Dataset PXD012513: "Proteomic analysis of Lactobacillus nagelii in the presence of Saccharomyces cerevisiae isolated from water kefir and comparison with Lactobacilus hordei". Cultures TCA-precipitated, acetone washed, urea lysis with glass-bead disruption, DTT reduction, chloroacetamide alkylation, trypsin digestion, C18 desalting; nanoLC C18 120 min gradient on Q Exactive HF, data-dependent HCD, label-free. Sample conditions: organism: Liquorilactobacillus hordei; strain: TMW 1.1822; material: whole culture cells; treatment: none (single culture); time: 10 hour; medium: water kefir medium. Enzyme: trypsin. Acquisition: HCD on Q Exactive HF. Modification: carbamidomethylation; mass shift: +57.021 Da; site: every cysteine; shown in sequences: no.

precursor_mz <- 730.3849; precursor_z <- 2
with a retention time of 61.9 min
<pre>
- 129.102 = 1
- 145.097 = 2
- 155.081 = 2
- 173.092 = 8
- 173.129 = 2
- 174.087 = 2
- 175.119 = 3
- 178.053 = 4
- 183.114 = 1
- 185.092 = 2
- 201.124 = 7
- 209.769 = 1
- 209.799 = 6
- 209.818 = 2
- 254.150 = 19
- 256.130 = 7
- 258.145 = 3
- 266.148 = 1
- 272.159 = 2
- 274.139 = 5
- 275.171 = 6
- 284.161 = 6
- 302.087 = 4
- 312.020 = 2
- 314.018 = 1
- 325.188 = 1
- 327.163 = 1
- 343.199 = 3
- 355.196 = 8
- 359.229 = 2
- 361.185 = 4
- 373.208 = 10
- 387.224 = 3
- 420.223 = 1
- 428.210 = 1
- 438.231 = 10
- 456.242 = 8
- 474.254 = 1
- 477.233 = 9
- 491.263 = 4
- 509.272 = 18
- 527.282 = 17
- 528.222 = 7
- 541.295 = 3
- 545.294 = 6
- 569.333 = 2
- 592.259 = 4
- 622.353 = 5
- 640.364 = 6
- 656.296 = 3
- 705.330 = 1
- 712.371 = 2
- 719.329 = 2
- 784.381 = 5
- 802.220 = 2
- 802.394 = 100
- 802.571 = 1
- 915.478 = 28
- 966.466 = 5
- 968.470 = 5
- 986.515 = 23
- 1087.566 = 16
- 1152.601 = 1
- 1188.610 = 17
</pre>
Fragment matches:
| m/z | ion |
|---|---|
| 275.171 | y2 +QK |
| 477.233 | y4 +SD |
| 592.259 | y5 +D |
| 802.394 | y7 +PL |
| 915.478 | y8 +I |
| 986.515 | y9 +A |
| 1087.566 | y10 +T |
| 1188.610 | y11 +T |
| 173.092 | b2 +AT |
| 272.159 | b3 +V |
| 373.208 | b4 +T |
| 474.254 | b5 +T |
| 545.294 | b6 +A |
| 129.102 | y1-H2O |
| 258.145 | y2-NH3 |
| 784.381 | y7-H2O |
| 155.081 | b2-H2O |
| 254.150 | b3-H2O |
| 355.196 | b4-H2O |
| 456.242 | b5-H2O |
| 527.282 | b6-H2O |
| 640.364 | b7-H2O |
| 145.097 | a2 |
| 173.129 | int(TV-CO) |
| 183.114 | int(TV-H2O) |
| 201.124 | int(TV) |
| 256.130 | int(TTA-H2O) |
| 274.139 | int(TTA) |
| 387.224 | int(TTAI) |
Assignment: ATVTTAIPLDSDQK
Match confidence: 0.99
Modifications: none
Elemental formula: C62H106N16O24
Theoretical neutral mass: 1458.7566 Da
Precursor error: -0.9 ppm
Matched intensity: 73%
Bond coverage: 9 of 13
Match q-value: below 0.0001
Source protein: ATP synthase subunit delta (atpH, A0A3S6QPJ5)
Position in protein: 111-124
Organism: Liquorilactobacillus hordei
Observed mass: 1458.755 Da
Order not fixed by the main ion series: A1-T2, P8-L9, S11-D12, Q13-K14